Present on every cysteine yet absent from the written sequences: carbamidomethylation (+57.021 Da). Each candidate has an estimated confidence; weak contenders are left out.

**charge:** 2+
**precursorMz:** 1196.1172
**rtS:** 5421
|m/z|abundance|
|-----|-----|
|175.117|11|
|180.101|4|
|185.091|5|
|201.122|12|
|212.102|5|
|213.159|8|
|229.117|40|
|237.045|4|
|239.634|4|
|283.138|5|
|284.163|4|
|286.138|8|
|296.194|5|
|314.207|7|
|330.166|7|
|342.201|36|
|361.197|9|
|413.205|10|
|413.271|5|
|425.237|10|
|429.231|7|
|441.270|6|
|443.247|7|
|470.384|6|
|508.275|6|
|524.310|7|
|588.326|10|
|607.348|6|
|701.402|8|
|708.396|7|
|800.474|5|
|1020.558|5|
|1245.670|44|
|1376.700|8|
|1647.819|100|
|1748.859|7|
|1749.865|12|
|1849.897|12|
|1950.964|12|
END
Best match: VEIVTTTPSSMPQGYVIQVWR
Conf.: firm
PTMs: none
Chemical formula: C108H171N27O32S
Calculated mass: 2390.2304 Da
Source protein: Uncharacterized protein (NITMOv2_2883, A0A0K2GEK4)
Location: 106-126
Neutral mass: 2390.220 Da
Order taken from the database: V1-E2, P8-S10, P12-Q13, G14-Y15, Q18-V19
Interpreted peaks:
mz,ion
1647.82,y14
1245.67,y10
229.12,b2
342.20,b3
1950.96,y17
1749.87,y15 13C
201.12,a2
1849.90,y16
175.12,y1
588.33,y4
361.20,y2
286.14,TPS internal
213.16,IV internal
1376.70,y11
701.40,y5
314.21,a3
1748.86,y15
524.31,b5-18
443.25,EIVT internal
441.27,b4
1020.56,y8
800.47,y6
283.14,PQG internal
185.09,PS internal
413.27,a4

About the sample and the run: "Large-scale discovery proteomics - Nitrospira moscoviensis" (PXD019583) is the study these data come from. The sample analysed here came from Nitrospira moscoviensis. Experimental condition: run type: fraction series; strain: M-1; genome: NZ_CP011801.1; material: cells; medium: NOB mineral salts medium with nitrite; setting: membrane bioreactor, steady state; extract: soluble protein fraction, high pH reversed-phase fractionated; fraction: high pH fraction 6. Digestion enzyme: trypsin. The spectra were recorded on Q Exactive.